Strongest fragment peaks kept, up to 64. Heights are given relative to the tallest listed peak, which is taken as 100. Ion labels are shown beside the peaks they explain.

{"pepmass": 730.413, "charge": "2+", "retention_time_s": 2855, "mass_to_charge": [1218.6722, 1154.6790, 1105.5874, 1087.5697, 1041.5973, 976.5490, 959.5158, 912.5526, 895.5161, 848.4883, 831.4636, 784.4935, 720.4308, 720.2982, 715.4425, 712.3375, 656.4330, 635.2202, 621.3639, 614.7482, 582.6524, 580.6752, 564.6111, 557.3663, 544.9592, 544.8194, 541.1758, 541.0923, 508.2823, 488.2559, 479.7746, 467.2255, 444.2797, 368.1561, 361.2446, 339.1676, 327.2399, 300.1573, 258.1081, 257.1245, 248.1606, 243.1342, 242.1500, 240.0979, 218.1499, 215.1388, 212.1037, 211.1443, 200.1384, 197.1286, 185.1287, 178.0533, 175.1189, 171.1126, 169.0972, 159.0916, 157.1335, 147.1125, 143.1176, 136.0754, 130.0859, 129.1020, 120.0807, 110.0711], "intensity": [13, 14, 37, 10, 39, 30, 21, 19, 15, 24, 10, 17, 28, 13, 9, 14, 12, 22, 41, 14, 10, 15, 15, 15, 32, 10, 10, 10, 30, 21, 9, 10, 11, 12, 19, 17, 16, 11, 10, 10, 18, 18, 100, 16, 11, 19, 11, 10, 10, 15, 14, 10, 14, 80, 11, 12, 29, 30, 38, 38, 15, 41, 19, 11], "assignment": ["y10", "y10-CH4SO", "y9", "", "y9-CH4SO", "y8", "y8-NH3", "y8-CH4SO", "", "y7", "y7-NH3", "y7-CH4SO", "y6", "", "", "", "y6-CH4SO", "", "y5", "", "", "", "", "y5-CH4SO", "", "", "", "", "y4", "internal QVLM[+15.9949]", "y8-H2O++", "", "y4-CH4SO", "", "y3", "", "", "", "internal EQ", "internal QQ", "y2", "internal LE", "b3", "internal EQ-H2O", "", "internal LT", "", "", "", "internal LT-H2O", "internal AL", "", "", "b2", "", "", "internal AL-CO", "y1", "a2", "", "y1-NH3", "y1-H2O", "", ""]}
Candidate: VAALEQQVLM[+15.9949]LTK (99%)
Elemental formula: C64H114N16O20S; Explained intensity: 67%; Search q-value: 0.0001; Protein: TBC1 domain family member 2A (Tbc1d2, B1AVH7); Position in protein: 311-323; Species: Mus musculus; Observed mass: 1458.811 Da; Order taken from the database: V1-A2

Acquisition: Species sampled: Mus musculus. Sample details: material: keratinocytes; genotype: Cre-inducible TurboID-MAP3K1 transgenic. The protease here was trypsin. Setup: Orbitrap Eclipse, HCD.